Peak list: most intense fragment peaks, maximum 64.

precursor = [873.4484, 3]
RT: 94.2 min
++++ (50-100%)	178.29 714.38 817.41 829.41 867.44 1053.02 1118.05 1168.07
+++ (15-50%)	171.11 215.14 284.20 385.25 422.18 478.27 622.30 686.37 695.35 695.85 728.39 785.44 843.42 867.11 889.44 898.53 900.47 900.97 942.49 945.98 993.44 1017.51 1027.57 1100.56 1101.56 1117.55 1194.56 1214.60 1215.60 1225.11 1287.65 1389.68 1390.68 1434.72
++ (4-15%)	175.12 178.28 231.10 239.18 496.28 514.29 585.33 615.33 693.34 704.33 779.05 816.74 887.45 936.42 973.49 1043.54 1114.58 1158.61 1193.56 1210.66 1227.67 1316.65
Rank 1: GLLTEAE(+14.02)LDDIFSVQNLMHPAYK
P(correct): 90%
PTMs: methylation on E7
Calculated monoisotopic mass: 2617.3098 Da
Mass error: +5.2 ppm
Explained intensity: 44%
Cleavages seen: 13 of 22
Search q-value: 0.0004
Order not fixed by the main ion series: G1-L2, D9-I11, S13-V14, N16-M18, P20-K23
Ions assigned: {"171.11": "b2", "284.20": "b3", "385.25": "b4", "478.27": "y4", "496.28": "b5-18", "514.29": "b5", "585.33": "b6", "615.33": "y5", "779.05": "y20^3", "816.74": "y21^3", "867.44": "precursor-18^3", "889.44": "y15^2", "945.98": "y16^2", "973.49": "y8", "1017.51": "y17^2", "1053.02": "y18^2", "1101.56": "y9", "1117.55": "y19^2", "1118.05": "y19^2 iso1", "1168.07": "y20^2", "1215.60": "y21-18^2", "1287.65": "y11", "1434.72": "y12"}

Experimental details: Organism(s): Escherichia coli. Sample conditions: fraction: peptide SEC fraction 7. Enzyme: trypsin. Data were collected with HCD fragmentation on Orbitrap Fusion Lumos.